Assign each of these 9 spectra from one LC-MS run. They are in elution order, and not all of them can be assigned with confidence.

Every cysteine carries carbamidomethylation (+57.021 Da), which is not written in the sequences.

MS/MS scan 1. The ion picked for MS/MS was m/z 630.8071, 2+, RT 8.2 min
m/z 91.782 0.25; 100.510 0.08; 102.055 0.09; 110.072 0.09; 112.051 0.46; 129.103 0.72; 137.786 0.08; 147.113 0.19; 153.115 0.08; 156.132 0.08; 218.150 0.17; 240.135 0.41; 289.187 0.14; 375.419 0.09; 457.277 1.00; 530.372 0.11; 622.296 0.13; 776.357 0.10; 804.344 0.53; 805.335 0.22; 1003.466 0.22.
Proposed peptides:
* KEEGGTSDPAAAK (good, 90%)
Explained peaks: 147.113 (y1), 218.150 (y2), 289.187 (y3), 457.277 (y5), 1003.466 (y11), 804.344 (b8), 129.103 (y1-18), 240.135 (b2-18), 622.296 (precursor-17(2+)), 102.055 (E immonium)

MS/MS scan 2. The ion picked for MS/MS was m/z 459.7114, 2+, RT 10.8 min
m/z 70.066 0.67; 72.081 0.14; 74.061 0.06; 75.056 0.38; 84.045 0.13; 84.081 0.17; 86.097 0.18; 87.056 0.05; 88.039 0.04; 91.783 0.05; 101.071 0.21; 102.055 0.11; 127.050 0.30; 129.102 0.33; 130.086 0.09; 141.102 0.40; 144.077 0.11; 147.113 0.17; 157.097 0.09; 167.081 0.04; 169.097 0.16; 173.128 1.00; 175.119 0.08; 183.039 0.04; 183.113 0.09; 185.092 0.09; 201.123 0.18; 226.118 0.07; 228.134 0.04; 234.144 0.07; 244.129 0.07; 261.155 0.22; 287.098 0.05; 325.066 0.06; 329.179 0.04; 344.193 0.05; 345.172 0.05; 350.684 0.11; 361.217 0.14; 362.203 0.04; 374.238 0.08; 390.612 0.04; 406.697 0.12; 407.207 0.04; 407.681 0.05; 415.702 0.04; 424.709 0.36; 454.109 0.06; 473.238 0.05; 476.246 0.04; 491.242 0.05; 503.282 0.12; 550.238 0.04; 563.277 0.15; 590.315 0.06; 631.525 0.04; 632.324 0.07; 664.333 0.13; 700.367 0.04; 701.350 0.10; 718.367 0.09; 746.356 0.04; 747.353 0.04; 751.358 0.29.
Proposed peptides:
* DNGEELNK (good, 90%)
Explained peaks: 147.113 (y1), 261.155 (y2), 374.238 (y3), 503.282 (y4), 632.324 (y5), 287.098 (b3), 129.102 (y1-18), 130.086 (y1-17), 244.129 (y2-17), 88.039 (a1), 84.045 (E-18 immonium), 84.081 (K-17 immonium), 86.097 (L/I immonium), 87.056 (N immonium), 102.055 (E immonium)
Likely interfering peptide: TVQVEQSK [z=2] - 201.123 (b2), 234.144 (y2), 329.179 (b3), 362.203 (y3), 491.242 (y4), 590.315 (y5), 718.367 (y6)

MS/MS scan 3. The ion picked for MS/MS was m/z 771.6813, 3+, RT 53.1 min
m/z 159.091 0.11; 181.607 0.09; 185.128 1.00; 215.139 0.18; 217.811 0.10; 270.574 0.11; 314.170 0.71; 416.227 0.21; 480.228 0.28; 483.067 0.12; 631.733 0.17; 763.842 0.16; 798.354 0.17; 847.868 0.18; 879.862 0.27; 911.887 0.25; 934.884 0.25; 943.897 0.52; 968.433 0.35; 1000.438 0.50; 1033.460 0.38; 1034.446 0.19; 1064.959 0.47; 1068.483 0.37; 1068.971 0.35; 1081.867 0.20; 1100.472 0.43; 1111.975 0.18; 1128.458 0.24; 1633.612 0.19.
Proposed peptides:
* IAELEEERSQGSTSNSDWM(ox)K (good, 90%)
Explained peaks: 480.228 (y3), 1128.458 (y10), 943.897 (y16(2+)), 1000.438 (y17(2+)), 1064.959 (y18(2+)), 1100.472 (y19(2+)), 185.128 (b2), 314.170 (b3), 416.227 (y3-64), 934.884 (y16-18(2+)), 968.433 (y17-64(2+)), 1068.483 (y19-64(2+)), 159.091 (W immonium)

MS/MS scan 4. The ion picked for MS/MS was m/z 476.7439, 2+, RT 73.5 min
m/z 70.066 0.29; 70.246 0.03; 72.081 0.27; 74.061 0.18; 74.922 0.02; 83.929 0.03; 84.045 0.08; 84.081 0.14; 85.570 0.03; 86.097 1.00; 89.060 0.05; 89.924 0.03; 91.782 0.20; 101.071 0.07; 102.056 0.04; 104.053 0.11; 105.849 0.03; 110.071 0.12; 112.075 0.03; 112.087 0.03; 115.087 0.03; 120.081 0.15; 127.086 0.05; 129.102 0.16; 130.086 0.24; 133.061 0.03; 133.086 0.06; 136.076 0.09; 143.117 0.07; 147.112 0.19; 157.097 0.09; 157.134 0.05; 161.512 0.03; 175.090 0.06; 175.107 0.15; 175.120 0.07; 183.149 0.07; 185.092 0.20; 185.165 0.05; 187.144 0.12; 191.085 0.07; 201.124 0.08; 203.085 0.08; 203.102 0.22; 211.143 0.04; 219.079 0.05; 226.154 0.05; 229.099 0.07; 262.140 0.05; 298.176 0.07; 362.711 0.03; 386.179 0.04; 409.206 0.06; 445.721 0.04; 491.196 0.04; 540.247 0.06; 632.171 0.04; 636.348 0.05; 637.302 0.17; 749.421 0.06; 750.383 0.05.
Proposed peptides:
* TTLPMFDK (firm, 99%)
Explained peaks: 147.112 (y1), 262.140 (y2), 409.206 (y3), 540.247 (y4), 637.302 (y5), 750.383 (y6), 203.102 (b2), 129.102 (y1-18), 130.086 (y1-17), 185.092 (b2-18), 298.176 (b3-18), 74.061 (a1), 175.107 (a2), 183.149 (int LP-28), 211.143 (int LP), 229.099 (int PM), 491.196 (int PMFD), 70.066 (P immonium), 84.081 (K-17 immonium), 86.097 (L/I immonium), 104.053 (M immonium), 120.081 (F immonium)

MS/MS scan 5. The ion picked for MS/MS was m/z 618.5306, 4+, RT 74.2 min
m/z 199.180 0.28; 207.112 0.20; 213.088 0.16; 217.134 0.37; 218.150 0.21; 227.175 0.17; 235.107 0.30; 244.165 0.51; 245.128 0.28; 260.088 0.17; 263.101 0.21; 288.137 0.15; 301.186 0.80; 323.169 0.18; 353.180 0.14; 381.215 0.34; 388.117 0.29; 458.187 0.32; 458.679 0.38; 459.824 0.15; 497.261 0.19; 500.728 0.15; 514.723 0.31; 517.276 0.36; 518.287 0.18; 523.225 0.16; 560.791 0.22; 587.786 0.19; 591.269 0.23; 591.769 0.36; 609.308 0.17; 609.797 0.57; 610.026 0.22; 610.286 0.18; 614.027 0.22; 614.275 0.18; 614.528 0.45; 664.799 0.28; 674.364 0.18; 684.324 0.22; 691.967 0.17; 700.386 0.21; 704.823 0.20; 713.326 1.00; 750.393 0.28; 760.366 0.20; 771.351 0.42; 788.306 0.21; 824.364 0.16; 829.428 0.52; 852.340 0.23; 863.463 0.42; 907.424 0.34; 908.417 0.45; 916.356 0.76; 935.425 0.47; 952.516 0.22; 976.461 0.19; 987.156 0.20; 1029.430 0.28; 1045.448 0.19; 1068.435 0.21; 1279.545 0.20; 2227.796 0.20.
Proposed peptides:
* QEM(ox)ERNEIPFLCHSSTDYAK (good, 90%)
Explained peaks: 218.150 (y2), 381.215 (y3), 684.324 (y6), 771.351 (y7), 908.417 (y8), 1068.435 (y9), 591.269 (y10(2+)), 664.799 (y11(2+)), 713.326 (y12(2+)), 704.823 (y12-17(2+)), 388.117 (b3-17), 916.356 (b7-17), 458.187 (b7-18(2+)), 458.679 (b7-17(2+)), 1029.430 (b8-17), 514.723 (b8-18(2+)), 614.027 (precursor-18(4+)), 614.275 (precursor-17(4+)), 614.528 (precursor-17(4+)+i)

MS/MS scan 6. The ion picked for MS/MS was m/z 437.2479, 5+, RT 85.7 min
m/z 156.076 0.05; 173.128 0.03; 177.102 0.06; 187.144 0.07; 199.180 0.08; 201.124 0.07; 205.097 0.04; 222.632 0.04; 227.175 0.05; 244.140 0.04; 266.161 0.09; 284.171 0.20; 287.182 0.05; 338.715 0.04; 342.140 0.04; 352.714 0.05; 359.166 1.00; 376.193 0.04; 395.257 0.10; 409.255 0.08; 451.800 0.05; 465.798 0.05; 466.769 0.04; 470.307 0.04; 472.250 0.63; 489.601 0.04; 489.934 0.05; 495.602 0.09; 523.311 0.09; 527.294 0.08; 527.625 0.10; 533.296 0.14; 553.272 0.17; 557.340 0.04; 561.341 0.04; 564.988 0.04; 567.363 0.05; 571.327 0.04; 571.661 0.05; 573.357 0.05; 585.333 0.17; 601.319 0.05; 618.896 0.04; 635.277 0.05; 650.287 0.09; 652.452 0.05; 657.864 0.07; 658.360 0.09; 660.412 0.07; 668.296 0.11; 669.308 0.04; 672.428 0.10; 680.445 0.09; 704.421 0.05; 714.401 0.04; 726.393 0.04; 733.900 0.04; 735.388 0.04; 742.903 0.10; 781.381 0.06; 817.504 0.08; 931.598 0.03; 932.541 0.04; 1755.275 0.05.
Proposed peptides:
* RSDILLSLRPLHIDGPDHK (firm, 99%)
Explained peaks: 284.171 (y2), 553.272 (y5), 668.296 (y6), 781.381 (y7), 742.903 (y13(2+)), 495.602 (y13(3+)), 533.296 (y14(3+)), 244.140 (b2), 359.166 (b3), 472.250 (b4), 585.333 (b5), 266.161 (y2-18), 650.287 (y6-18), 733.900 (y13-18(2+)), 342.140 (b3-17), 557.340 (a5), 173.128 (int LS-28), 199.180 (int IL-28), 201.124 (int LS), 227.175 (int IL), 470.307 (int LSLR)

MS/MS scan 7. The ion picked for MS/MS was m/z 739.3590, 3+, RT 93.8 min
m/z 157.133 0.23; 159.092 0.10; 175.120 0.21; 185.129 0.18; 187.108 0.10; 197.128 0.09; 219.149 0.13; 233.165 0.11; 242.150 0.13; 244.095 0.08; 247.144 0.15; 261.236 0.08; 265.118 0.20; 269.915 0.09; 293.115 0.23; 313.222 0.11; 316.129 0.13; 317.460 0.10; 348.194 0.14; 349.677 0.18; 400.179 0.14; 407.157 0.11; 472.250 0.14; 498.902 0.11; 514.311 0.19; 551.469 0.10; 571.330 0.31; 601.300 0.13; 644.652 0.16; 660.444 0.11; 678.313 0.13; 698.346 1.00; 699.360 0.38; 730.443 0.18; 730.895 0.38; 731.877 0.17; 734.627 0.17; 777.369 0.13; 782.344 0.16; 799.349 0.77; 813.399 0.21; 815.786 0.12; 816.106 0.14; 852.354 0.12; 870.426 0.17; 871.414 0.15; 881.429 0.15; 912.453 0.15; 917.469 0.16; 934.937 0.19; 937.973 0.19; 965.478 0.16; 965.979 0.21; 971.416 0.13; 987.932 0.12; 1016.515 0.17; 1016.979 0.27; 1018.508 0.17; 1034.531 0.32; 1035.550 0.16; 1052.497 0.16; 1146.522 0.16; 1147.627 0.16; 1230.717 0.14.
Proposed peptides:
* LAYENYEADLSTFQGPGGKR (firm, 99%)
Explained peaks: 175.120 (y1), 514.311 (y5), 571.330 (y6), 1034.531 (y10), 1147.627 (y11), 731.877 (y14(2+)), 813.399 (y15(2+)), 870.426 (y16(2+)), 934.937 (y17(2+)), 185.129 (b2), 348.194 (b3), 1016.515 (y10-18), 157.133 (a2), 407.157 (int YEN)

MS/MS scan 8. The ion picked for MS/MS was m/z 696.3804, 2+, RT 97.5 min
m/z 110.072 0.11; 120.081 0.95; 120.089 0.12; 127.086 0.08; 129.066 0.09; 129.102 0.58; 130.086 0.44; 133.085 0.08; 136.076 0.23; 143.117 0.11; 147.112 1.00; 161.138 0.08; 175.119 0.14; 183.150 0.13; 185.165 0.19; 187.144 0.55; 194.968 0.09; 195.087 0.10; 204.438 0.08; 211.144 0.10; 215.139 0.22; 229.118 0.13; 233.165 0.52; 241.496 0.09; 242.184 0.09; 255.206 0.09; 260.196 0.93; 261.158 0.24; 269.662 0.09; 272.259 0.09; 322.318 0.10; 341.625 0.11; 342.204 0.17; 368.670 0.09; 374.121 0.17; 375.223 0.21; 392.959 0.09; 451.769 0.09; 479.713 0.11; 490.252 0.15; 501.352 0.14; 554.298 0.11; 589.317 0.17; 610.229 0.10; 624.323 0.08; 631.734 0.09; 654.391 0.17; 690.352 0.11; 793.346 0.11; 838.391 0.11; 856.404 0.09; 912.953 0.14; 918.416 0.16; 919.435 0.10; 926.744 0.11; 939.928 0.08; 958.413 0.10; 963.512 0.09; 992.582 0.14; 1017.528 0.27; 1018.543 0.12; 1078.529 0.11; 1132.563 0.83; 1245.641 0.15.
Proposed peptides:
* TLFGRDLVDDLK (firm, 99%)
Explained peaks: 147.112 (y1), 260.196 (y2), 375.223 (y3), 490.252 (y4), 589.317 (y5), 215.139 (b2), 690.352 (b6), 1017.528 (b9), 1132.563 (b10), 1245.641 (b11), 129.102 (y1-18), 130.086 (y1-17), 242.184 (y2-18), 187.144 (a2), 229.118 (int DL), 233.165 (int LF-28), 261.158 (int LF), 120.081 (F immonium)

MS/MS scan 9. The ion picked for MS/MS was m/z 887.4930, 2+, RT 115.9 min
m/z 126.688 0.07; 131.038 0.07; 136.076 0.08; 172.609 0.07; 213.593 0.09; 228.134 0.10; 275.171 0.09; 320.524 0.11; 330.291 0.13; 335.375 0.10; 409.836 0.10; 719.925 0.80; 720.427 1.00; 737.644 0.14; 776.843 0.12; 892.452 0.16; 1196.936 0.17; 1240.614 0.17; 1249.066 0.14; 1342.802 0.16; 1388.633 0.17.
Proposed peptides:
* NILLVHYNSVSHLHK (tentative, 60%)
Explained peaks: 720.427 (y6), 228.134 (b2), 136.076 (Y immonium)

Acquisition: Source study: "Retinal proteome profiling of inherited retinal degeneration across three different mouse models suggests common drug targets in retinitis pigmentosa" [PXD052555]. Organism: Mus musculus. Retinal proteomes of inherited retinal degeneration mouse models were compared with age- and sex-matched wild-type mice to find shared disease pathways and possible drug targets in retinitis pigmentosa. This set holds the rd10 cohort reared in darkness to postnatal day 28, then moved to cyclic light and sampled at postnatal day 38, with 6 rd10 and 6 wild-type retinas analysed by data-dependent acquisition. Cleaved with trypsin. The measurements used Q Exactive as the mass spectrometer and HCD for fragmentation.